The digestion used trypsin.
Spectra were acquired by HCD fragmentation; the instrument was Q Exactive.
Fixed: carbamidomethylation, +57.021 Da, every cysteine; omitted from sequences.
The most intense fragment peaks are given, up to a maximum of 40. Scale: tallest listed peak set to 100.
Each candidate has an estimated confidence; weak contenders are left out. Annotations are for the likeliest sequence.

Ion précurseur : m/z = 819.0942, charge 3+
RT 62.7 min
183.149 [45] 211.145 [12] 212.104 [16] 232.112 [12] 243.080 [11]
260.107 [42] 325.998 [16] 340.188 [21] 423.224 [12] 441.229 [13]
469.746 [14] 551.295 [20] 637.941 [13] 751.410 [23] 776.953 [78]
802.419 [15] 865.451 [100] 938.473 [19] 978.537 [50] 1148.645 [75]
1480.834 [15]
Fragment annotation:
551.295  y5
751.410  y7 +SL
865.451  y8 +N
978.537  y9 +I
1148.645  y11 +GL
260.107  b2 +VC
232.112  a2
183.149  PI-CO internal
211.145  PI internal
212.104  PN internal
340.188  PIE internal
Proposed sequence: VCPIETPEGPNIGLINSLAAYAR
Certainty: 0.90
Theoretical neutral mass: 2454.2577 Da; Share of listed intensity explained: 67%; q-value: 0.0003